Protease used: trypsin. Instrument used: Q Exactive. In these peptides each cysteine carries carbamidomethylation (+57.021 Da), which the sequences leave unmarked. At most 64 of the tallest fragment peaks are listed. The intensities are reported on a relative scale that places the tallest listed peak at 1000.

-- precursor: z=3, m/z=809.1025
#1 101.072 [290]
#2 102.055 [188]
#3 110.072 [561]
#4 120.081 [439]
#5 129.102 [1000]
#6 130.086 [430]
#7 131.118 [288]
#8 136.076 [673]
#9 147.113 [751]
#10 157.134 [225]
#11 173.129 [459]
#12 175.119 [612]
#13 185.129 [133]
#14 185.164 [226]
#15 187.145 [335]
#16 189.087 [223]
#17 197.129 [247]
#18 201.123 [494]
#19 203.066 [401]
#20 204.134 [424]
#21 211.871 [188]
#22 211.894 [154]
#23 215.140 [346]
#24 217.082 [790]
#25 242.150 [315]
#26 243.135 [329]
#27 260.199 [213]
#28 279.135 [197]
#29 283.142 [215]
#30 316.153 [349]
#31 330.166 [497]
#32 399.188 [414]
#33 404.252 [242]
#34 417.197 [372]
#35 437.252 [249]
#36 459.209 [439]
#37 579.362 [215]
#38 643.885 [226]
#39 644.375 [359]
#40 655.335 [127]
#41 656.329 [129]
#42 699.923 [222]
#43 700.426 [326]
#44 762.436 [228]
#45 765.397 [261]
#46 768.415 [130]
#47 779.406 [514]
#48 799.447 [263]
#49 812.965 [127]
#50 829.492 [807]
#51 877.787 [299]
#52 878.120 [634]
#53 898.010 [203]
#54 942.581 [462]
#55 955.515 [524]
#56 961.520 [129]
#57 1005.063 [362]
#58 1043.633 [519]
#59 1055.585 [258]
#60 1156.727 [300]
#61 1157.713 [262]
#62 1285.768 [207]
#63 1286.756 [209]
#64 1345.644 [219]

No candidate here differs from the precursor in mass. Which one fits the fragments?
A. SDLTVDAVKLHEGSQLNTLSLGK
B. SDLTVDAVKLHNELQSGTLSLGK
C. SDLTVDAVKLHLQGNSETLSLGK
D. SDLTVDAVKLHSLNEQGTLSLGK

Answer: B (SDLTVDAVKLHNELQSGTLSLGK). Matching the b and y ions to the spectrum gives 11 for A, 13 for B, 11 for C and 11 for D.

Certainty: high
What each peak is: 101.072 (imm(Q)), 102.055 (imm(E)), 110.072 (imm(H)), 129.102 (y1-H2O), 130.086 (y1-NH3), 147.113 (y1), 203.066 (b2), 204.134 (y2), 316.153 (b3), 330.166 (DLT internal), 399.188 (b4-H2O), 404.252 (y4), 417.197 (b4), 762.436 (y8), 768.415 (b14++), 812.965 (y15++), 898.010 (y17++), 955.515 (y18++), 1005.063 (y19++), 1055.585 (y20++)